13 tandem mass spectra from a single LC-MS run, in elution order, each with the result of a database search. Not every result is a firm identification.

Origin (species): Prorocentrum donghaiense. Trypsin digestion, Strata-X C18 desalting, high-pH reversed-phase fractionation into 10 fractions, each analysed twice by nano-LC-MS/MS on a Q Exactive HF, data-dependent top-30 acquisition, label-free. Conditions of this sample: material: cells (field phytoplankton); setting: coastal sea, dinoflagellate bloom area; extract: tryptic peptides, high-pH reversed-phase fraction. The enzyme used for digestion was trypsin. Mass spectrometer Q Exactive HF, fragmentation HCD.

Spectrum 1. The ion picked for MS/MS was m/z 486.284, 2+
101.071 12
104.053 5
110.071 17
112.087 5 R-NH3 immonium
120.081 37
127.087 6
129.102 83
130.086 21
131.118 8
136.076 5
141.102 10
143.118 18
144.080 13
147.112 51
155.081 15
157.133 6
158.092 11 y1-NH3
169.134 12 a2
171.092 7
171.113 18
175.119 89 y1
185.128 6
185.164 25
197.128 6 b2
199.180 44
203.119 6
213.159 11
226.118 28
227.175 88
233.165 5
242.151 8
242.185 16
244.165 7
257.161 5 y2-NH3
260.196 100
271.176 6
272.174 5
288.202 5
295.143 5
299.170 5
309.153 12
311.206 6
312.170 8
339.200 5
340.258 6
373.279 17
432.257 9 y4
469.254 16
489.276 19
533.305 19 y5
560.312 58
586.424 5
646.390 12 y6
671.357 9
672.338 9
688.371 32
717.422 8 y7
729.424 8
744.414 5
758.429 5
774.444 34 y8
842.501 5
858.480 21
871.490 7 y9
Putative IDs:
* VPGALTGTVR at M+1	90%
Modified residues: none; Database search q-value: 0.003; Observed mass: 970.553 Da (M+1 peak)
Likely also present: LGLQASQVR (2+), giving b2 171.113, y4 489.276, y5 560.312, y6 688.371, y8 858.480

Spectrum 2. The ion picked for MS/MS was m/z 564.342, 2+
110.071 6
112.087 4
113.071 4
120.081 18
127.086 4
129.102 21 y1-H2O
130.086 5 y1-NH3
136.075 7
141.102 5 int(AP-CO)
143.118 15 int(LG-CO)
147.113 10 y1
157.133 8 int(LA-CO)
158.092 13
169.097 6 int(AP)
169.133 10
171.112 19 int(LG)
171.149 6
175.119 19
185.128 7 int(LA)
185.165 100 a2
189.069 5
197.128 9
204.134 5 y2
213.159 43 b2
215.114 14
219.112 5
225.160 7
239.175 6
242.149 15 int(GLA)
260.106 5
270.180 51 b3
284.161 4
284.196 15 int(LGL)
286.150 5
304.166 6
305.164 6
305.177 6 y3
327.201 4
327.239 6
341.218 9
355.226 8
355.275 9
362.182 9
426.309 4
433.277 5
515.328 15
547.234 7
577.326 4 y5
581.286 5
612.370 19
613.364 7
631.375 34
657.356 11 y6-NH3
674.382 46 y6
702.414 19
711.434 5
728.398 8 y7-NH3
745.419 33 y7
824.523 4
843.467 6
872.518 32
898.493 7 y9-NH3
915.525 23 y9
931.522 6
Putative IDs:
* VLGLAPTK[+43.0058]TGK	85%
Modified residues: carbamylation on K8; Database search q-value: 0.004; Observed mass: 1126.669 Da

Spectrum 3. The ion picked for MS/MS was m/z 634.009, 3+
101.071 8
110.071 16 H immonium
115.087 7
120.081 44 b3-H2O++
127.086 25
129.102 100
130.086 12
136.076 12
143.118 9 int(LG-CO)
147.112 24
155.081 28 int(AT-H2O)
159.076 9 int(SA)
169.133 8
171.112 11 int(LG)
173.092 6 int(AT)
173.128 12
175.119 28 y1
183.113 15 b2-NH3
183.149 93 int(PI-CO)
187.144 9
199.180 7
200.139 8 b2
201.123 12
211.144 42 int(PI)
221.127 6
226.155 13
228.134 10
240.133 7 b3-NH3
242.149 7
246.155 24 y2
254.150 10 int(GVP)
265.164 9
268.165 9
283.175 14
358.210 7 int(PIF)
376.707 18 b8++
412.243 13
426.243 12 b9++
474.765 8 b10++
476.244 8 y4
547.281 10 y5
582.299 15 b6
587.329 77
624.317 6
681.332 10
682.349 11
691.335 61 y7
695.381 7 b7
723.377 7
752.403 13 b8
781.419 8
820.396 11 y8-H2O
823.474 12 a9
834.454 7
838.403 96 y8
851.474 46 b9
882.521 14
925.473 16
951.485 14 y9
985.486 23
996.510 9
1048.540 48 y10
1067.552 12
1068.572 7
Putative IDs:
* KAGSTHLGVPIFGSATEAR at M+1	99%
Modified residues: none; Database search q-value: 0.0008; Observed mass: 1899.005 Da (M+1 peak)

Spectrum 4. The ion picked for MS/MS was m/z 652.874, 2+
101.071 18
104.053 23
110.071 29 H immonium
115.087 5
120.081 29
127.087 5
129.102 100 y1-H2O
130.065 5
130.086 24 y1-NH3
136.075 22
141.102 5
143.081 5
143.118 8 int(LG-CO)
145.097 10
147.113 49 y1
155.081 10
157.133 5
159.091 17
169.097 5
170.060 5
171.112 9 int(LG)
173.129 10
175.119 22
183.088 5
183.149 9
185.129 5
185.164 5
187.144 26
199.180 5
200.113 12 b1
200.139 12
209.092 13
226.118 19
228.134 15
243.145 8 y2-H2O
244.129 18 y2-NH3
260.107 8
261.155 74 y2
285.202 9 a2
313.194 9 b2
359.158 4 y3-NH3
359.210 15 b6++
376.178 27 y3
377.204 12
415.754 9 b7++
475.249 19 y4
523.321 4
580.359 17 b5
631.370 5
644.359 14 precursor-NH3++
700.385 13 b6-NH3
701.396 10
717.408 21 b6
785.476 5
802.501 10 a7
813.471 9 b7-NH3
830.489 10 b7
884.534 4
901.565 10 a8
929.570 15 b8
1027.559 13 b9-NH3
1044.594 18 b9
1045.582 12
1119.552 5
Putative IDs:
* [+43.0058]-RLPLGHLVDNK	85%
Modified residues: carbamylation on the N-terminus; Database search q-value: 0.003; Observed mass: 1303.733 Da

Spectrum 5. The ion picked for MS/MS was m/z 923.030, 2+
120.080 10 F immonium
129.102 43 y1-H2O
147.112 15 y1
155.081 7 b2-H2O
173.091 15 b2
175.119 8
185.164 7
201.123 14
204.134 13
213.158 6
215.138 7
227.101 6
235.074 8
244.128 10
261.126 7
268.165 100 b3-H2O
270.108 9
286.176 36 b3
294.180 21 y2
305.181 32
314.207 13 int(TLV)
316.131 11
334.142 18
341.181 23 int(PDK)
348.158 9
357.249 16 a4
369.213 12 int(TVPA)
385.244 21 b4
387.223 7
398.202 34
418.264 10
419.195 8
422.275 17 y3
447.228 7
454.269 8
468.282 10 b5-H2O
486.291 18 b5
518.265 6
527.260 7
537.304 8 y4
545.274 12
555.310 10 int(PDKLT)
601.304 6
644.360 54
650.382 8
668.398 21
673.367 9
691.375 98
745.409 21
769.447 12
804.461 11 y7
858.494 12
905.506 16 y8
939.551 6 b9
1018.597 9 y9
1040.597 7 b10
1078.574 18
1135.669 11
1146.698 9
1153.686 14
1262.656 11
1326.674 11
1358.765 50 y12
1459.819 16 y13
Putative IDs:
* ATLVTPDKLTVPADKFK at M+1	99%
Modified residues: none; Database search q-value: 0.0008; Observed mass: 1844.045 Da (M+1 peak)

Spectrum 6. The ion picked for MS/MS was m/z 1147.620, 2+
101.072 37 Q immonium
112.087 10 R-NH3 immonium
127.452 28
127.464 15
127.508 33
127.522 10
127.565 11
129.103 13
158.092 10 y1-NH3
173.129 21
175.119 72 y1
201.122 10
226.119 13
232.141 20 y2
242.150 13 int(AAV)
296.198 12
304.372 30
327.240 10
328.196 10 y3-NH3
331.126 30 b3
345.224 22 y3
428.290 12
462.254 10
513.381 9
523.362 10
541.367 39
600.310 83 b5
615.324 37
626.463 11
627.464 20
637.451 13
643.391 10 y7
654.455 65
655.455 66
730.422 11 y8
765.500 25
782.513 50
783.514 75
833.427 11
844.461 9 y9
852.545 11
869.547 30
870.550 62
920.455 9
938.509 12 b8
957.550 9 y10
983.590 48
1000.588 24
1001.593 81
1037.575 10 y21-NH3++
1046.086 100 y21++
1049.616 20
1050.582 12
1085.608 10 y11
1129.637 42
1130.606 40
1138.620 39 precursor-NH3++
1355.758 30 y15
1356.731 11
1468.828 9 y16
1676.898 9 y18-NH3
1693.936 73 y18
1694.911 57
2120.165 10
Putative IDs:
* SDQLRPQLGGGVQLNSGAAVLGR at M+1	99%
Modified residues: none; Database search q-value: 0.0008; Observed mass: 2293.225 Da (M+1 peak)

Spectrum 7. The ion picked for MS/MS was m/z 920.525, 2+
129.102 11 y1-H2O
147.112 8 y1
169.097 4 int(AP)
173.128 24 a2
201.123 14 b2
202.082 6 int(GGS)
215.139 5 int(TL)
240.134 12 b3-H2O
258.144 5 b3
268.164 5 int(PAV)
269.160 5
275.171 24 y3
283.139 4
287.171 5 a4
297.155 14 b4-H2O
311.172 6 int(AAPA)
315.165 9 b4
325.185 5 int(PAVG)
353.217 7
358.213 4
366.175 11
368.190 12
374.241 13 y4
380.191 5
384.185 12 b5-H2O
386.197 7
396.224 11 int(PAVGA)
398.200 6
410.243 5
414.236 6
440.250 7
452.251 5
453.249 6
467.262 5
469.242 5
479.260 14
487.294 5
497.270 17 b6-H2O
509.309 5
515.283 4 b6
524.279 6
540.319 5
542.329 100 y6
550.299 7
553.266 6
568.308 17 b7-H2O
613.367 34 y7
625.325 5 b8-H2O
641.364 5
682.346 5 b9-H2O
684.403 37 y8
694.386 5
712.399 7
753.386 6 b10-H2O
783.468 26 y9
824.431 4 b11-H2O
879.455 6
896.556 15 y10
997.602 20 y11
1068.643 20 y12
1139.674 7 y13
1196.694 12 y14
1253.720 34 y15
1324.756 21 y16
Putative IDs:
* TVGGSLAGGAATLVAAPAVGAK at M+1	99%
Modified residues: none; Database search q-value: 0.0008; Observed mass: 1839.035 Da (M+1 peak)

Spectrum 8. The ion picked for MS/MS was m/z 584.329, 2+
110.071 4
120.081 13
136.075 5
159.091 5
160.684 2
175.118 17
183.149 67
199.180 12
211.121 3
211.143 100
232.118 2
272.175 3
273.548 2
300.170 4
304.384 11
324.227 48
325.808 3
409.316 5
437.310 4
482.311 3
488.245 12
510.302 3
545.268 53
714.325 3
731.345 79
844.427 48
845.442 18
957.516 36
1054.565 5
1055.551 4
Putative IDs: no peptide assigned
Observed mass: 1166.643 Da

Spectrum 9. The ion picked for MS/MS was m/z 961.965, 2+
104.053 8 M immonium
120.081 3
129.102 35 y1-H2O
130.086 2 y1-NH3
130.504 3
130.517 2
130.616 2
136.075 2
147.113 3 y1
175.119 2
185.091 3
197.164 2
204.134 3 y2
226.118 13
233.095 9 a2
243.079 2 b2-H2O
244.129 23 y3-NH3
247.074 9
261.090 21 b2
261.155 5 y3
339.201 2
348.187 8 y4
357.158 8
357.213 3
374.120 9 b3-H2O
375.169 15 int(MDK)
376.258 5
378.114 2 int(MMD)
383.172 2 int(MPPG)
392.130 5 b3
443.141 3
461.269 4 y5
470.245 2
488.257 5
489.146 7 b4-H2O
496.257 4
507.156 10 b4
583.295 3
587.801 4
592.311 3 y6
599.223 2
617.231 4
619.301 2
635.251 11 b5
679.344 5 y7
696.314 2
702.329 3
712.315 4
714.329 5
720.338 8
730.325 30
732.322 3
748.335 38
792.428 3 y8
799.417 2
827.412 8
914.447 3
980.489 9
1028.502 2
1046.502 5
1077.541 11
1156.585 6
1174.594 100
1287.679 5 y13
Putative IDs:
* EMMDKMPPGLLSMLSGGK at M+1	99%
Modified residues: none; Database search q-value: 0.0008; Observed mass: 1921.915 Da (M+1 peak)

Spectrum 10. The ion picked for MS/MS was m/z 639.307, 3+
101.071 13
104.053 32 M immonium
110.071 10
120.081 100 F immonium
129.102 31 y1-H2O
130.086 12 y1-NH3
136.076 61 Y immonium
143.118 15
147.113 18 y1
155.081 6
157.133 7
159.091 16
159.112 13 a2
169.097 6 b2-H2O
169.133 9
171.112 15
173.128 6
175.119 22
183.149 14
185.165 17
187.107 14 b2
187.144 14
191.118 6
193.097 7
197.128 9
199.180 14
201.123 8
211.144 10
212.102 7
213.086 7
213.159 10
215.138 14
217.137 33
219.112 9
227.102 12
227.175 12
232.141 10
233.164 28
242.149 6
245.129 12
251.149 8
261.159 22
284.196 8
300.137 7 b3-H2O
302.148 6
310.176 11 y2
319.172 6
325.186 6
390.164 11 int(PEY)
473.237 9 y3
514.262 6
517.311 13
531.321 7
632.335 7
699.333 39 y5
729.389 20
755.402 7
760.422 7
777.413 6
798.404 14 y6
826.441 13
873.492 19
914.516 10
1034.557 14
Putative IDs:
* VSMFATIGYM[+15.9949]VPEYYK at M+1	85%
Modified residues: oxidation on M10; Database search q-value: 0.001; Observed mass: 1914.899 Da (M+1 peak)

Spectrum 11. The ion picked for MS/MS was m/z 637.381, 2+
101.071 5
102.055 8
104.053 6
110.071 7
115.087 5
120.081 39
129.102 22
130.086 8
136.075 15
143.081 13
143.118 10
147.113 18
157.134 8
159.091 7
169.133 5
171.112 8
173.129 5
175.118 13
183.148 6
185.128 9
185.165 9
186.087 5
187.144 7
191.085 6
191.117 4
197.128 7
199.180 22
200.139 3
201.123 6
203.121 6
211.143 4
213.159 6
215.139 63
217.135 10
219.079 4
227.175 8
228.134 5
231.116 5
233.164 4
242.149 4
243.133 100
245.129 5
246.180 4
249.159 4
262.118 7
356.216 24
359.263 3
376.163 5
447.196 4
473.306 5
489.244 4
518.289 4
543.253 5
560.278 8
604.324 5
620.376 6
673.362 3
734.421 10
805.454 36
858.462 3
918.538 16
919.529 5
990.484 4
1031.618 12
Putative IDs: no confident match
Observed mass: 1272.747 Da

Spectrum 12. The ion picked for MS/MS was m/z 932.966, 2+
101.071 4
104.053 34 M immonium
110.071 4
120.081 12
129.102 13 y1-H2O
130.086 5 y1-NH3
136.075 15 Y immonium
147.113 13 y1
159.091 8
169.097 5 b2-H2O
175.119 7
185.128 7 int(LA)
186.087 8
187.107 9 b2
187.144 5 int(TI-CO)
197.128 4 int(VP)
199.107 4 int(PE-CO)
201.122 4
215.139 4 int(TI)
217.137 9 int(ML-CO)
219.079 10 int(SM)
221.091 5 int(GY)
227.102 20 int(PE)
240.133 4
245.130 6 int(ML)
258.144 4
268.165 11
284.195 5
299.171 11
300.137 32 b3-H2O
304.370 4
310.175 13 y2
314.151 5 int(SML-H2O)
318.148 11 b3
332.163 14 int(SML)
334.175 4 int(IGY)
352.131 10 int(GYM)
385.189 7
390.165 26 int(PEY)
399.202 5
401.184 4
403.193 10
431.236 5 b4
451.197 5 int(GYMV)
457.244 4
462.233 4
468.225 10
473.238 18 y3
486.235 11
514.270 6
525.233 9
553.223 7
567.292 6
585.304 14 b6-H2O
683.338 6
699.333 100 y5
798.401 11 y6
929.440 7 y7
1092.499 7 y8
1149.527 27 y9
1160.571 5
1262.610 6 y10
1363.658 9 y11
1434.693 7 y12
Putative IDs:
* VSMLATIGYMVPEYYK	75%
Observed mass: 1863.917 Da

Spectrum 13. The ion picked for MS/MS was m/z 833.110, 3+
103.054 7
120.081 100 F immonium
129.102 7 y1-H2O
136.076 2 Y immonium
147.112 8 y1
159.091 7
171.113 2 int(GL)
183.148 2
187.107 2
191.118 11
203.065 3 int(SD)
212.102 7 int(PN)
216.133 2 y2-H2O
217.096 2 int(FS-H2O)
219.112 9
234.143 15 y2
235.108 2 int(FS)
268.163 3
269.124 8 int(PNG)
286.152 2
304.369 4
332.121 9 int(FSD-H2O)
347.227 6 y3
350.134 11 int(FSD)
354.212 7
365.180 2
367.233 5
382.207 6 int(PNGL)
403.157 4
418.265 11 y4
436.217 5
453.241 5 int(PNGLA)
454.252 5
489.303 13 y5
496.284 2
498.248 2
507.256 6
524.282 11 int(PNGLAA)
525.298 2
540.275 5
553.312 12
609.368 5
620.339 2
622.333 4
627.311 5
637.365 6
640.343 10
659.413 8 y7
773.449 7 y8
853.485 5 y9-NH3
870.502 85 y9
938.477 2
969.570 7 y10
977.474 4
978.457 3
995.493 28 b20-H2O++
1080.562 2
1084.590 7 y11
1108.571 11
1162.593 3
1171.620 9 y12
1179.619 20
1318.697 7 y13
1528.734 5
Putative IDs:
* FGGYLSPSAGLKFSDVPNGLAALSK at M+1	99%
Modified residues: none; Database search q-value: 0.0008; Observed mass: 2496.308 Da (M+1 peak)